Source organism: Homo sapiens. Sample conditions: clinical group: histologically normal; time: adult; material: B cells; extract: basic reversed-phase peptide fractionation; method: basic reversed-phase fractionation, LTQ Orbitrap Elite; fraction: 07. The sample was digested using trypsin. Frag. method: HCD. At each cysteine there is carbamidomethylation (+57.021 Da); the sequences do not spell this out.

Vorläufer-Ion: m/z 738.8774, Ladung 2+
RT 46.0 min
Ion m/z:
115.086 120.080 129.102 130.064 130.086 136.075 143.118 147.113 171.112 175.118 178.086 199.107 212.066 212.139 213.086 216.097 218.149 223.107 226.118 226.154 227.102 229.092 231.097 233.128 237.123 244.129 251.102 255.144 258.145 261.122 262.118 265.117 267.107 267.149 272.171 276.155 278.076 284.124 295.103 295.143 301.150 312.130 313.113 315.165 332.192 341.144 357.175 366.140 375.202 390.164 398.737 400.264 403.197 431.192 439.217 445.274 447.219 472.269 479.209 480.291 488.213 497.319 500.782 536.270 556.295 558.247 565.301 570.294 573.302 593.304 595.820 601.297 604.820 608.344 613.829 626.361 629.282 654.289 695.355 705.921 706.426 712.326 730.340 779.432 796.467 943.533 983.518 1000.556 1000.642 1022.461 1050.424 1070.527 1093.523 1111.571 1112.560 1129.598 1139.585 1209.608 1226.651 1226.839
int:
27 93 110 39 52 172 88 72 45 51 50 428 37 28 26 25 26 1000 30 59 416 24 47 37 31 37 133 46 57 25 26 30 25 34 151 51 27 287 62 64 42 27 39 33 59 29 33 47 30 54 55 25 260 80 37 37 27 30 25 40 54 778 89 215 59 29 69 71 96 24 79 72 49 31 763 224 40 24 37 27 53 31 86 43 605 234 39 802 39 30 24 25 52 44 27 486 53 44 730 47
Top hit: SYPEGFGLEPKPR (prob. 99%)
Molecular formula: C68H101N17O20
Observed mass: 1475.740 Da
Order taken from the database: G7-L8
Fragment assignments: 223.107 [a_2] | 1000.556 [y_9] | 497.319 [y_4] | 613.829 [y_11^2] | 1226.651 [y_11] | 796.467 [y_7] | 1129.598 [y_10] | 199.107 [int. PE-CO] | 227.102 [int. PE] | 284.124 [int. PEG] | 943.533 [y_8] | 626.361 [y_5] | 136.075 [imm(Y)] | 272.171 [y_2] | 251.102 [b_2] | 120.080 [imm(F)] | 500.782 [y_9^2] | 143.118 [int. GL-CO] | 431.192 [int. PEGF] | 601.297 [int. PEGFGL] | 565.301 [y_10^2] | 226.154 [int. PK] | 556.295 [y_10-H2O^2] | 398.737 [y_7^2] | 390.164 [int. YPE] | 488.213 [int. PEGFG] | 175.118 [y_1] | 604.820 [y_11-H2O^2] | 255.144 [y_2-NH3] | 171.112 [int. GL] | 779.432 [y_7-NH3] | 480.291 [y_4-NH3] | 695.355 [y_12^2] | 233.128 [int. YP-CO] | 608.344 [y_5-H2O] | 472.269 [y_8^2] | 375.202 [int. GFGL] | 262.118 [int. GFG] | 400.264 [y_3] | 261.122 [int. YP]